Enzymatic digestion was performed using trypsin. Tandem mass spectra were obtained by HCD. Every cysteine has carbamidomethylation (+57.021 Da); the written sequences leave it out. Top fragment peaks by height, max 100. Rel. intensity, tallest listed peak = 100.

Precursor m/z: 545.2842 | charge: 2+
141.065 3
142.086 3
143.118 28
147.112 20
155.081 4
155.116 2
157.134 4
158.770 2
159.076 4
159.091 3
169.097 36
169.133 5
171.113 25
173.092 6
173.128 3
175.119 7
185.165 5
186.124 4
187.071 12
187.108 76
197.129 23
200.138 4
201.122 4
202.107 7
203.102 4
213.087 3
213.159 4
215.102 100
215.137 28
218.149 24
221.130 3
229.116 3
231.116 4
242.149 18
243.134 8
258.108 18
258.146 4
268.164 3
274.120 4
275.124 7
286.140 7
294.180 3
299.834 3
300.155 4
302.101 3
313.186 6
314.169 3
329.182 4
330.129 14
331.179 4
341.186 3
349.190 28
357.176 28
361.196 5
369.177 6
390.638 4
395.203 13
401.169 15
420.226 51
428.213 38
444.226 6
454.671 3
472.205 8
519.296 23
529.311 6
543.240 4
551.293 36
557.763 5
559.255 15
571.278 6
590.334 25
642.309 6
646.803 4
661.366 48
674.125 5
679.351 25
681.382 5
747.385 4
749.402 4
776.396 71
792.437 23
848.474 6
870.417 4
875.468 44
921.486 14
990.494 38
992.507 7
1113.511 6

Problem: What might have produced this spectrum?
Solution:
1. VDVDAAVAMAK: confident

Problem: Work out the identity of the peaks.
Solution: 147.112 y1 | 218.149 y2 | 349.190 y3 | 420.226 y4 | 519.296 y5 | 590.334 y6 | 661.366 y7 | 776.396 y8 | 875.468 y9 | 990.494 y10 | 215.102 b2 | 314.169 b3 | 571.278 b6 | 200.138 y2-18 | 201.122 y2-17 | 331.179 y3-18 | 187.108 a2 | 143.118 int(AV-28) | 159.076 int(DA-28) | 171.113 int(AV) | 187.071 int(DA) | 242.149 int(AAV) | 258.108 int(DAA) | 274.120 int(AMA) | 286.140 int(VDA) | 313.186 int(AAVA) | 330.129 int(DVD) | 357.176 int(VDAA) | 401.169 int(DVDA)

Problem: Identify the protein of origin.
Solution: Putative extracellular serine protease (Bd0376, Q6MQT4, Bdellovibrio bacteriovorus), residues 422 to 432.

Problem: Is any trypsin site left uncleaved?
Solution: No site was missed.